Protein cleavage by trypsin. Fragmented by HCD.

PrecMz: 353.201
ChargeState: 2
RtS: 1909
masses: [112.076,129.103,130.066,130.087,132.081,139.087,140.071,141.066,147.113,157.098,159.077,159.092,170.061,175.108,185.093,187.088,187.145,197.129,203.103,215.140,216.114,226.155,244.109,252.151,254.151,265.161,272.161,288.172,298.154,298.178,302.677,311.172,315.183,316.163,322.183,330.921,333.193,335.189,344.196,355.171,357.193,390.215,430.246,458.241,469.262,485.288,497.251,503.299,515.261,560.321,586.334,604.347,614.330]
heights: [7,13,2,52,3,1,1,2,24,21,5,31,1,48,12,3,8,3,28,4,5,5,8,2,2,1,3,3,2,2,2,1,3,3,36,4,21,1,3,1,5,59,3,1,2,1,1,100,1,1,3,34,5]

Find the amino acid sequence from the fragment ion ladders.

Converting the precursor at m/z 353.201 (2+) to neutral mass gives 704.387 Da.

We read the y series from the C-terminus, starting from water plus a proton (19.018):
y1 147.113: +128.095 = K
y2 333.193: +186.080 = W
y3 390.215: +57.022 = G
y4 503.299: +113.084 = L/I
y5 604.347: +101.048 = T
Gap between the last y ion and the whole peptide (MH+): 101.05 = T

The matching sequence is TTLGWK, which has a calculated mass of 704.386 Da. The ladders do not distinguish L from I.

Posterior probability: 99%
Fragment ions: y1-18 129.10, y1-17 130.09, y1 147.11, Imm-W 159.09, a2 175.11, b2-18 185.09, internal TL-28 187.15, internal TL-18 197.13, b2 203.10, internal TL 215.14, internal GW-28 216.11, internal GW 244.11, y4^2 252.15, internal TLG-18 254.15, internal TLG 272.16, b3-18 298.18, y5^2 302.68, y2-18 315.18, y2-17 316.16, y2 333.19, prec-18^2 344.20, internal LGW 357.19, y3 390.22, internal TLGW 458.24, y4-18 485.29, y4 503.30, y5-18 586.33, y5 604.35